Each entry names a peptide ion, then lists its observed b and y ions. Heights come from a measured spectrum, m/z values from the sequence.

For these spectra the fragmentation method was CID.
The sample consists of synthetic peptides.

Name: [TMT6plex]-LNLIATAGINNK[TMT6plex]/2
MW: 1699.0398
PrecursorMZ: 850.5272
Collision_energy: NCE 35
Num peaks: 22
343.254 13 b1
376.276 14 y1
457.297 47 b2
473.780 5 y7^2
490.319 12 y2
570.381 69 b3
604.362 33 y3
683.465 74 b4
717.446 8 y4
754.502 47 b5
774.467 41 y5
855.550 10 b6
926.587 22 b7
946.552 47 y7
983.609 14 b8
1017.589 100 y8
1096.693 17 b9
1130.673 49 y9
1210.736 7 b10
1243.757 11 y10
1324.779 8 b11
1357.800 20 y11

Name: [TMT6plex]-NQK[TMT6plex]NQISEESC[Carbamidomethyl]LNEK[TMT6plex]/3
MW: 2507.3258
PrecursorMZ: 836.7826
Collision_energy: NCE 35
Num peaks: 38
344.213 6 b1
376.276 30 y1
415.268 5 b3^2
472.272 22 b2
490.258 1 y6^2
505.318 23 y2
536.319 100 b5^2
592.861 86 b6^2
619.361 56 y3
636.377 39 b7^2
662.816 1 y9^2
700.899 40 b8^2
719.358 1 y10^2
732.445 33 y4
765.420 56 b9^2
783.388 31 y11^2
808.936 21 b10^2
829.530 5 b3
888.951 24 b11^2
892.476 23 y5
943.573 5 b4
945.493 38 b12^2
979.508 47 y6
1002.515 36 b13^2
1019.038 5 y13^2
1067.036 45 b14^2
1071.631 5 b5
1108.551 23 y7
1184.715 9 b6
1237.593 12 y8
1271.747 3 b7
1324.625 34 y9
1400.790 3 b8
1437.709 6 y10
1529.832 4 b9
1565.768 1 y11
1616.864 2 b10
1679.811 2 y12

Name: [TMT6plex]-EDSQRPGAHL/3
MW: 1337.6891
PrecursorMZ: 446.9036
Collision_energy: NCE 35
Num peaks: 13
269.161 3 y2
359.213 2 b1
389.720 2 y7^2
397.219 4 y4
423.219 9 b5^2
433.236 40 y8^2
474.240 24 b2
490.749 2 y9^2
494.272 5 y5
500.256 3 b7^2
535.775 100 b8^2
561.272 1 b3
604.305 69 b9^2

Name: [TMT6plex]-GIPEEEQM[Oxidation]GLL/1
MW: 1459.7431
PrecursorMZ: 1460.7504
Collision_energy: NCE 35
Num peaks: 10
577.301 1 y5
626.371 22 b4
755.414 37 b5
884.456 63 b6
1012.515 75 b7
1061.482 58 y9
1159.550 27 b8
1174.566 6 y10
1216.572 25 b9
1329.656 100 b10

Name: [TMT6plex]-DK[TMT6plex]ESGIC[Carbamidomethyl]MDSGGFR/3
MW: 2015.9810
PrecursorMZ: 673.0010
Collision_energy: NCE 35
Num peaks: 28
345.197 10 b1
351.731 3 b2^2
416.252 14 b3^2
436.230 2 y4
459.768 5 b4^2
488.279 14 b5^2
523.262 77 y5
544.821 24 b6^2
593.753 2 y11^2
624.837 24 b7^2
638.289 7 y6
658.274 5 y12^2
690.357 6 b8^2
702.455 2 b2
747.870 100 b9^2
769.330 6 y7
791.386 5 b10^2
819.897 6 b11^2
831.498 1 b3
836.903 15 y13^2
848.408 21 b12^2
921.942 14 b13^2
929.360 23 y8
975.551 2 b5
1042.444 2 y9
1088.635 2 b6
1099.466 3 y10
1186.498 6 y11

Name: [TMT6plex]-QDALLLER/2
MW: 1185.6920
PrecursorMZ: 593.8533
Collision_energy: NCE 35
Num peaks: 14
175.119 9 y1
304.162 2 y2
358.229 13 b1
417.246 3 y3
473.256 84 b2
530.330 6 y4
544.293 15 b3
643.414 7 y5
657.377 42 b4
714.451 100 y6
770.461 62 b5
829.478 26 y7
883.545 32 b6
1012.588 44 b7

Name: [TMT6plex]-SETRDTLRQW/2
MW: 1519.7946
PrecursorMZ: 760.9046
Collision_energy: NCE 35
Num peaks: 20
317.202 4 b1
333.156 3 y2
409.714 3 b5^2
446.245 23 b2
460.238 3 b6^2
487.762 4 y7^2
489.257 6 y3
516.780 4 b7^2
538.286 22 y8^2
547.292 6 b3
594.830 49 b8^2
602.341 9 y4
658.860 90 b9^2
703.389 100 y5
818.416 100 y6
919.468 4 b6
974.517 1 y7
1032.552 6 b7
1075.564 14 y8
1188.653 3 b8